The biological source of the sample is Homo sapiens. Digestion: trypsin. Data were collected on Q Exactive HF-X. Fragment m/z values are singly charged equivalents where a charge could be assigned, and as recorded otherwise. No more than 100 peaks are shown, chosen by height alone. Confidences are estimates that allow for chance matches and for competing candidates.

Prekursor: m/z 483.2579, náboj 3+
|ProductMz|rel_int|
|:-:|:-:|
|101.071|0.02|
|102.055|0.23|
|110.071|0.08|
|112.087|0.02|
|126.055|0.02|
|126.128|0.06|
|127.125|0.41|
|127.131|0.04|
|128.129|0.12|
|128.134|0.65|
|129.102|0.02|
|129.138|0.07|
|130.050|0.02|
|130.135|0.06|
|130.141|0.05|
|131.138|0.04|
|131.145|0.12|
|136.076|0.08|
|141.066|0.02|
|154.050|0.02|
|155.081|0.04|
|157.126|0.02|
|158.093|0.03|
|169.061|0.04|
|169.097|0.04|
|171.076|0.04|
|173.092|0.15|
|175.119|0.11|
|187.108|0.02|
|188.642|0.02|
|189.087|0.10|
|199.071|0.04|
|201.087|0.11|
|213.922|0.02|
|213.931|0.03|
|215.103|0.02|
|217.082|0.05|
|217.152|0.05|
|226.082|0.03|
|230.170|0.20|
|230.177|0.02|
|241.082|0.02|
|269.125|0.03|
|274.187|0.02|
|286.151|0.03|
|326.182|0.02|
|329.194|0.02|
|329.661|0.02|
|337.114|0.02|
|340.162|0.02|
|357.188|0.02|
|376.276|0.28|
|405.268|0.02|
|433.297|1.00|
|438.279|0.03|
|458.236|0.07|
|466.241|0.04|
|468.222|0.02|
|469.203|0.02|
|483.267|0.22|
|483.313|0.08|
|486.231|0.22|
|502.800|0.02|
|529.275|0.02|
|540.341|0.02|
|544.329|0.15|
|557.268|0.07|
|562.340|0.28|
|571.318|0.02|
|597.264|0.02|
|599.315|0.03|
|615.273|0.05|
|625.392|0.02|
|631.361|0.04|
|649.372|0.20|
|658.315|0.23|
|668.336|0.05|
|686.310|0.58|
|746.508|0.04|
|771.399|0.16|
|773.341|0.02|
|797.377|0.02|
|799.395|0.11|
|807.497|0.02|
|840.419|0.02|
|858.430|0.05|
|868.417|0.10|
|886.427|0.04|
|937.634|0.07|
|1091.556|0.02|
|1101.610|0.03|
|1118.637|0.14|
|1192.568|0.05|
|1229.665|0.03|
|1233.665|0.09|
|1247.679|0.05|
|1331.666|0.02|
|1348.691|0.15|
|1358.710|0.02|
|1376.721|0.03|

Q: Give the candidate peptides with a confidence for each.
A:
1. AEERAELSEGK[+229.1629], probability 0.99

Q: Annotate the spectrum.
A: 376.28 (y1); 188.64 (y1 2+); 433.30 (y2); 217.15 (y2 2+); 562.34 (y3); 649.37 (y4); 1118.64 (y8); 1247.68 (y9); 1376.72 (y10); 201.09 (b2); 486.23 (b4); 557.27 (b5); 686.31 (b6); 799.40 (b7); 886.43 (b8); 544.33 (y3-H2O); 631.36 (y4-H2O); 1101.61 (y8-NH3); 1229.67 (y9-H2O); 1358.71 (y10-H2O); 468.22 (b4-H2O); 469.20 (b4-NH3); 868.42 (b8-H2O); 173.09 (a2); 458.24 (a4); 529.28 (a5); 658.32 (a6); 771.40 (a7); 858.43 (a8); 189.09 (internal-SE-CO); 199.07 (internal-SE-H2O); 217.08 (internal-SE); 286.15 (internal-ER); 357.19 (internal-ERA); 102.06 (imm(E)); 112.09 (imm(R-NH3)); 230.17 (cleaved tag); 126.13 (reporter); 127.13 (reporter); 127.13 (reporter); 128.13 (reporter); 128.13 (reporter); 129.14 (reporter); 130.14 (reporter); 130.14 (reporter); 131.14 (reporter); 131.15 (reporter)

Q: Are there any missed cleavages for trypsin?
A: Cleavage was missed after R4, for a total of 1.